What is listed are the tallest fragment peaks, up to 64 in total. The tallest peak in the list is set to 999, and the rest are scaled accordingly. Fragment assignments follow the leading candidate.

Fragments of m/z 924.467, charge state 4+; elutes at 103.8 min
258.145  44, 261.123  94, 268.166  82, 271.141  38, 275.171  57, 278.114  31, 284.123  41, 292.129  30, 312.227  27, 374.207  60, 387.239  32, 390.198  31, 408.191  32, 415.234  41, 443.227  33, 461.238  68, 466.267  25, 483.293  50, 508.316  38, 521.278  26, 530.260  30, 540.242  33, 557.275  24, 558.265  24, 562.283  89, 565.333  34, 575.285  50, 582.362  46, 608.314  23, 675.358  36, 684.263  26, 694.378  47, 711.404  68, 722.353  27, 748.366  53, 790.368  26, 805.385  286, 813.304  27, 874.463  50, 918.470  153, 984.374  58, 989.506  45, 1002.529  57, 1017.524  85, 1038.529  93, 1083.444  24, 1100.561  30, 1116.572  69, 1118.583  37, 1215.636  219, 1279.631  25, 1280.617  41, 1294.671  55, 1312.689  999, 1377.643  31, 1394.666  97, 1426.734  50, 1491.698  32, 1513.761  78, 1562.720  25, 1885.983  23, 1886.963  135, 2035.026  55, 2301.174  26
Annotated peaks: 275.171 -> y2 +QK | 390.198 -> y3 +D | 461.238 -> y4 +A | 562.283 -> y5 +T | 748.366 -> y6 +W | 805.385 -> y7 +G | 918.470 -> y8 +I | 1017.524 -> y9 +V | 1118.583 -> y10 +T | 1215.636 -> y11 +P | 608.314 -> y11²⁺ | 1312.689 -> y12 +P | 1426.734 -> y13 +N | 1513.761 -> y14 +S | 1886.963 -> y17 +PYL | 2301.174 -> y21 | 312.227 -> b3 +VIV | 483.293 -> b5 +NG | 582.362 -> b6 +V | 711.404 -> b7 +E | 874.463 -> b8 +Y | 1002.529 -> b9 +Q | 1116.572 -> b10 +N | 1279.631 -> b11 +Y | 1394.666 -> b12 +D | 1491.698 -> b13 +P | 258.145 -> y2-NH3 | 443.227 -> y4-H2O | 1100.561 -> y10-H2O | 1294.671 -> y12-H2O | 466.267 -> b5-NH3 | 565.333 -> b6-NH3 | 694.378 -> b7-NH3 | 1377.643 -> b12-NH3 | 261.123 -> int PY | 268.166 -> int PAV | 271.141 -> int VNG | 278.114 -> int NY | 284.123 -> int DPA | 292.129 -> int YQ | 374.207 -> int PYL | 408.191 -> int FPY | 415.234 -> int PAVF | 508.316 -> int PPTVI | 521.278 -> int FPYL | 575.285 -> int PYLSN
Possible identities:
#1 VIVNGVEYQNYDPAVFPYLSNPPTVIGWTADQK | near certain
PTMs: none
Calculated monoisotopic mass: 3693.8355 Da
Share of listed intensity explained: 85%
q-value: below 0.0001
From protein: lytic cellulose monooxygenase (C4-dehydrogenating) (SMACR_05160, A0A8S8ZQW6)
Species: Sordaria macrospora

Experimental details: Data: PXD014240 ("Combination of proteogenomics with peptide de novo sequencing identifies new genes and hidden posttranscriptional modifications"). The material is from Sordaria macrospora. Sample conditions: strain: R19027 (wild type); genotype: wild type; genome: PRJNA391581; material: mycelium; time: 7 days; medium: BMM liquid medium; method: trypsin digestion, pH 8. Cleavage enzyme: trypsin.